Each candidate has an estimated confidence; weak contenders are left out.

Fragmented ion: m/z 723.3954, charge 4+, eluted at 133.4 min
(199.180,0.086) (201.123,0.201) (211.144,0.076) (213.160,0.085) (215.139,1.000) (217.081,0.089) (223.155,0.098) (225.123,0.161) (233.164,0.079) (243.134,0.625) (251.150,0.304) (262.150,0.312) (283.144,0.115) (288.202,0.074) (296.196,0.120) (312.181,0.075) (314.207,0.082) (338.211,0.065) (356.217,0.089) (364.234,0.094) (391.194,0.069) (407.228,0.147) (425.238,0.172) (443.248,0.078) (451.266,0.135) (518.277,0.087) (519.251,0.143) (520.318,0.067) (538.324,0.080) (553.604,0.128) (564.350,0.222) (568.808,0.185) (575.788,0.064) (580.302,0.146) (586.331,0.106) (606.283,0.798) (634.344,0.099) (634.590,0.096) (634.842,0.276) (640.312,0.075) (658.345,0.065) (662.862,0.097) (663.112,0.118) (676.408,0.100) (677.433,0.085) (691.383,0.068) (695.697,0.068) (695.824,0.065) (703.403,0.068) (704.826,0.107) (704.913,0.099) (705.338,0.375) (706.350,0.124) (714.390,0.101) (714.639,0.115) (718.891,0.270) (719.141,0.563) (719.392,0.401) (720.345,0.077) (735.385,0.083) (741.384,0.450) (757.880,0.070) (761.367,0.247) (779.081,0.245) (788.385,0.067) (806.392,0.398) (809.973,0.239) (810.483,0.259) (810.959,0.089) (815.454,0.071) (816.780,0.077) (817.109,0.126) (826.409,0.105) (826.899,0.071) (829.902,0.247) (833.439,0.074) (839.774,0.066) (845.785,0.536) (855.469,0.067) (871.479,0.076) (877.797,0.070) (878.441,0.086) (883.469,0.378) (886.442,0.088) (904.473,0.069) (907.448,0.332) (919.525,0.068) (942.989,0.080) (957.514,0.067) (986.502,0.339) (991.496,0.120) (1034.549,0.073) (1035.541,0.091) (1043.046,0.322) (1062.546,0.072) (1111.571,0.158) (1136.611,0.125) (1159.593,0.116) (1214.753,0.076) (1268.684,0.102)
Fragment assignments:
- y2 +SR, 262.150
- y3 +E, 391.194
- y4 +Q, 519.251
- y5 +S, 606.283
- y7 +TV, 806.392
- y8 +T, 907.448
- y9 +K, 1035.541
- y9²⁺, 518.277
- y10²⁺ +D, 575.788
- y11²⁺ +E, 640.312
- y12²⁺ +E, 704.826
- y13²⁺ +L, 761.367
- y14²⁺ +H, 829.902
- y14³⁺, 553.604
- y15²⁺ +L, 886.442
- y16²⁺ +L, 942.989
- y17²⁺ +S, 986.502
- y18²⁺ +L, 1043.046
- y18³⁺, 695.697
- y19²⁺ +H, 1111.571
- y19³⁺, 741.384
- y20³⁺ +L, 779.081
- y21³⁺ +L, 816.780
- y22³⁺ +S, 845.785
- y22⁴⁺, 634.590
- y23³⁺ +I, 883.469
- y23⁴⁺, 662.862
- b2 +EL, 243.134
- b3 +I, 356.217
- b4 +S, 443.248
- y7-H2O, 788.385
- y12-H2O²⁺, 695.824
- y20-NH3²⁺, 1159.593
- b2-H2O, 225.123
- b3-H2O, 338.211
- b4-H2O, 425.238
- b5-H2O, 538.324
- b11-H2O, 1214.753
- b12-H2O²⁺, 676.408
- a2, 215.139
- parent-H2O⁴⁺, 718.891
- parent-NH3⁴⁺, 719.141
- int IS, 201.123
- int ES, 217.081
- int LH-CO, 223.155
- int LH, 251.150
- int LIS-H2O, 296.196
- int LIS, 314.207
- int LLH, 364.234
- int SLLH, 451.266
- y22⁴⁺+i, 634.842
- y23⁴⁺+i, 663.112
- parent-NH3⁴⁺+i, 719.392
- y21³⁺+i, 817.109
Shortlist: {"ELISLLHLSLLHLEEDKTTVSQESR": "99%"}
Elemental formula: C126H212N34O43; Precursor mass error: +2.7 ppm; Share of listed intensity explained: 70%; Backbone bonds with an ion: 21 of 24; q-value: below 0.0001; From protein: Sperm-associated antigen 5 (SPAG5, Q96R06); Species: Homo sapiens; Precursor neutral mass: 2889.552 Da; Residues the ladder does not order: E1-L2, T19-V20, S24-R25

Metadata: Species listed for the study: Homo sapiens and Mus musculus. Proteolysis: trypsin. The spectra were recorded on Q Exactive.